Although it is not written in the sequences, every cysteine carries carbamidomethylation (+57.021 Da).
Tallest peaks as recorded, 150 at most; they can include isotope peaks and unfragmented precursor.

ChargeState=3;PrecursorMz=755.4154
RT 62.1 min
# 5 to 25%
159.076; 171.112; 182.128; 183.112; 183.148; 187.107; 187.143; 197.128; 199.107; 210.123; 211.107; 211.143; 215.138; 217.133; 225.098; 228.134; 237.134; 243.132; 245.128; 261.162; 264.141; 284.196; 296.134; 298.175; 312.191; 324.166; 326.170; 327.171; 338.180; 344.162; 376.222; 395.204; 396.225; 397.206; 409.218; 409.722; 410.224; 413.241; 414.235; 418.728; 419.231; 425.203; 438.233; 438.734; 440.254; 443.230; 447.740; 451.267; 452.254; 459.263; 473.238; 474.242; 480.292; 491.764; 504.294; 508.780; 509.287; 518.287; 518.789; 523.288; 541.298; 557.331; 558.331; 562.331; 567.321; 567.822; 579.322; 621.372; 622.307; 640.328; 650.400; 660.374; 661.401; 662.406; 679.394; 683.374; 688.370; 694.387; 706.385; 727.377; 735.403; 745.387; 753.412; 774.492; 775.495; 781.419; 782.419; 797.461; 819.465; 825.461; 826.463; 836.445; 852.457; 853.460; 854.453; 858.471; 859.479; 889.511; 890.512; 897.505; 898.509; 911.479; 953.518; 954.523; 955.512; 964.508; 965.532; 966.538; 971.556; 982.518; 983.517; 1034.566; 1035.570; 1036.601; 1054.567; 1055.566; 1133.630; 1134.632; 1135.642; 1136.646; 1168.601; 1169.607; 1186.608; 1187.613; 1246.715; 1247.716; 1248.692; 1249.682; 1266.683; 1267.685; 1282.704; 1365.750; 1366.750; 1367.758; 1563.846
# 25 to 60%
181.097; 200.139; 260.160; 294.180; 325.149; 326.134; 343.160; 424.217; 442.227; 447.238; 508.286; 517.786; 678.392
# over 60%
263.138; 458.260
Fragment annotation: 260.16: y(2) +LQ, 458.26: y(4) +PT, 557.33: y(5) +V, 694.39: y(6) +H, 781.42: y(7) +S, 852.46: y(8) +A, 965.53: y(9) +L, 1135.64: y(11) +GI, 1282.70: y(12) +F, 228.13: b(2) +QV, 343.16: b(3) +D, 442.23: b(4) +V, 640.33: b(6) +PT, 753.41: b(7) +L, 854.45: b(8) +T, 911.48: b(9) +G, 982.52: b(10) +A, 1186.61: b(12) +FG, 243.13: y(2)-NH3, 440.25: y(4)-H2O, 210.12: b(2)-H2O, 211.11: b(2)-NH3, 325.15: b(3)-H2O, 326.13: b(3)-NH3, 424.22: b(4)-H2O, 425.20: b(4)-NH3, 735.40: b(7)-H2O, 836.45: b(8)-H2O, 964.51: b(10)-H2O, 1168.60: b(12)-H2O, 200.14: a(2), 414.24: a(4), 826.46: a(8), 954.52: a(10), 284.20: internal GIL, 294.18: internal PTL-H2O, 296.13: internal ASH, 298.18: internal VPT, 312.19: internal PTL, 324.17: internal SHV, 395.20: internal ASHV, 409.22: internal LASH, 413.24: internal PTLT, 541.30: internal PTLTGA, 261.16: y(2) 13C, 344.16: b(3) 13C, 410.22: internal LASH 13C, 443.23: b(4) 13C, 459.26: y(4) 13C, 558.33: y(5) 13C, 782.42: y(7) 13C, 853.46: y(8) 13C, 966.54: y(9) 13C, 983.52: b(10) 13C, 1136.65: y(11) 13C, 1169.61: b(12)-H2O 13C, 1187.61: b(12) 13C
Match: QVDVPTLTGAFGILASHVPTLQ
Reliability: 0.99
Close rivals: nothing close
PTMs: none
Calculated mass: 2263.2212 Da
Precursor mass error: +1.4 ppm
Matched intensity: 44%
Bond coverage: 17 of 21
Order not fixed by the main ion series: Q1-V2, P5-T6, P19-T20, L21-Q22

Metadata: The digesting enzyme was trypsin. Tandem mass spectra were obtained by HCD.